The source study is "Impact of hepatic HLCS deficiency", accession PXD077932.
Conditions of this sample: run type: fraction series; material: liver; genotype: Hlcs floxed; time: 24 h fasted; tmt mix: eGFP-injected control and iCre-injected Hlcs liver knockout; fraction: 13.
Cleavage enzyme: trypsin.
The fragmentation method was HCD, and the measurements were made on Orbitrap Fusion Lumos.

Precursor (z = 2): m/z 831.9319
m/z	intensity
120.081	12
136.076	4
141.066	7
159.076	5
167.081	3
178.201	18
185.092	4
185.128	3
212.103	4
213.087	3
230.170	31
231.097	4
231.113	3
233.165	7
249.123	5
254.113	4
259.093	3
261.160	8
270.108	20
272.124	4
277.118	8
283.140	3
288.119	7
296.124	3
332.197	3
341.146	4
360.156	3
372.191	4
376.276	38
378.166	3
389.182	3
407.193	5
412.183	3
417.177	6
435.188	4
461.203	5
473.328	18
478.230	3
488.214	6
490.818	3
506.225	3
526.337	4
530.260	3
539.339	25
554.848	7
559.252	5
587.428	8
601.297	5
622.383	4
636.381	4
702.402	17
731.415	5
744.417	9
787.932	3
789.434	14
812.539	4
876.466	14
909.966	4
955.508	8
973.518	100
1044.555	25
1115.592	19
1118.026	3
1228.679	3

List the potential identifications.
* GTEFLAAPSSYYK[TMT6plex] (prob. 99%)

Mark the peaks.
376.276	y1
539.339	y2
702.402	y3
789.434	y4
876.466	y5
973.518	y6
1044.555	y7
1115.592	y8
1228.679	y9
159.076	b2
288.119	b3
435.188	b4
955.508	y6-H2O
141.066	b2-H2O
270.108	b3-H2O
417.177	b4-H2O
530.260	b5-H2O
601.297	b6-H2O
407.193	a4
167.081	PS-H2O internal
185.092	PS internal
185.128	LA internal
213.087	TE-H2O internal
231.097	TE internal
233.165	FL-CO internal
249.123	EF-CO internal
254.113	PSS-H2O internal
261.160	FL internal
272.124	PSS internal
277.118	EF internal
332.197	FLA internal
360.156	TEF-H2O internal
378.166	TEF internal
120.081	imm(F)
136.076	imm(Y)
230.170	tag ion

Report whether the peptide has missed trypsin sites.
Zero.

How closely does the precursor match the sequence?
m/z calculated: 831.9325. Resulting error: -0.7 ppm.

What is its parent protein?
4-hydroxyphenylpyruvate dioxygenase (Hpd, P49429), residues 285 to 297.